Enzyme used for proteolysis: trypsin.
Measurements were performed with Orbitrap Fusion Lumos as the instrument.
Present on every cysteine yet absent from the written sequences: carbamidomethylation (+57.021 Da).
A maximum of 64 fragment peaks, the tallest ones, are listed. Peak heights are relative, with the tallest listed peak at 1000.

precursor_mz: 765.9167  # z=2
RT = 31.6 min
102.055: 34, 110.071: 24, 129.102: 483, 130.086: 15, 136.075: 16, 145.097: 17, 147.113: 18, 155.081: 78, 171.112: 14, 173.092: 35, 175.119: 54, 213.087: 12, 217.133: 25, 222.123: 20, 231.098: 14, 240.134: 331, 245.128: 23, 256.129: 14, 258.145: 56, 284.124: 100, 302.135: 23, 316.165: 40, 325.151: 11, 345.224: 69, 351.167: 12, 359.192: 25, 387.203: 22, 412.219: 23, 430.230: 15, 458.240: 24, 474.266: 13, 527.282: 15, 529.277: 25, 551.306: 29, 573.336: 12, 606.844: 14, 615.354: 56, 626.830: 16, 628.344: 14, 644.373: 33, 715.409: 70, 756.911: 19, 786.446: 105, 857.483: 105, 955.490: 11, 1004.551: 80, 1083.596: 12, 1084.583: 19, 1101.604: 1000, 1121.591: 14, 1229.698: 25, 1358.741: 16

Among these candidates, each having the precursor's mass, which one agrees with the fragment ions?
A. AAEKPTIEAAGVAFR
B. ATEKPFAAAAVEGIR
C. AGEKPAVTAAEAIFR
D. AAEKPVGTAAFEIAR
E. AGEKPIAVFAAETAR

Choice B, ATEKPFAAAAVEGIR. Per candidate, the matched b and y ions number 1 for A, 18 for B, 1 for C, 1 for D and 1 for E.

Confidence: 99%
Ions assigned: 175.119 is y1, 345.224 is y3, 474.266 is y4, 573.336 is y5, 644.373 is y6, 715.409 is y7, 786.446 is y8, 857.483 is y9, 1004.551 is y10, 1101.604 is y11, 551.306 is y11 2+, 1229.698 is y12, 615.354 is y12 2+, 1358.741 is y13, 173.092 is b2, 302.135 is b3, 430.230 is b4, 527.282 is b5, 1083.596 is y11-H2O, 1084.583 is y11-NH3, 606.844 is y12-NH3 2+, 155.081 is b2-H2O, 284.124 is b3-H2O, 412.219 is b4-H2O, 145.097 is a2, 756.911 is parent-H2O 2+, 171.112 is internal-AV, 213.087 is internal-TE-H2O, 217.133 is internal-PF-CO, 231.098 is internal-TE, 240.134 is internal-EK-H2O, 245.128 is internal-PF, 258.145 is internal-EK, 316.165 is internal-PFA, 359.192 is internal-TEK, 387.203 is internal-PFAA, 458.240 is internal-PFAAA, 529.277 is internal-PFAAAA, 102.055 is E immonium